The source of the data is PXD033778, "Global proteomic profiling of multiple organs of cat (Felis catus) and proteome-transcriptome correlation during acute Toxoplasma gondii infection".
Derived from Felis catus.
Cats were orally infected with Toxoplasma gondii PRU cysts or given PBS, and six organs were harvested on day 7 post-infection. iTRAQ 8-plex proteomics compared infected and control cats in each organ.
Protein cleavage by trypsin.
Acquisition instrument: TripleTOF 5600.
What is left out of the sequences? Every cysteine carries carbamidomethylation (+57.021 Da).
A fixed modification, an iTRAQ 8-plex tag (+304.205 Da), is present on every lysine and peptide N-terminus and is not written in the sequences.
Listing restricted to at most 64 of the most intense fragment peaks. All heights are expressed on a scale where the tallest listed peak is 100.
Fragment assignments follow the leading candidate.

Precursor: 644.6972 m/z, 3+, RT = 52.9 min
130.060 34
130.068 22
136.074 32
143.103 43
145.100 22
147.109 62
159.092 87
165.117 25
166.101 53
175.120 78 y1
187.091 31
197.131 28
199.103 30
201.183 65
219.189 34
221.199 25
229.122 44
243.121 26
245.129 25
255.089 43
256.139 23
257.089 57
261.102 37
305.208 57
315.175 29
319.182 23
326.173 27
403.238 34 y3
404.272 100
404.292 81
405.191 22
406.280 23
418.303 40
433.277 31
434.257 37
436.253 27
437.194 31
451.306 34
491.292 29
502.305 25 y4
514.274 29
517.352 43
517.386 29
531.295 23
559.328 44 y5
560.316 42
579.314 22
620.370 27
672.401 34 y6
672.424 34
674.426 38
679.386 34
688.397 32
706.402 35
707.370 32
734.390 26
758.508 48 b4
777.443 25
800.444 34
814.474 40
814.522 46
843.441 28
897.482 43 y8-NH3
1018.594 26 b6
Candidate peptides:
1) VLQLMENQIGVVER (very likely, 90%)
Modified residues: only the fixed ones
Formula: C77[13C]7H146N23[15N]O25S
Monoisotopic mass: 1931.0817 Da
Matched intensity: 14%
Organism: Felis catus
Neutral mass: 1931.070 Da
Residues whose order the peaks leave open: V1-L4, M5-E6, N7-Q8, V12-E13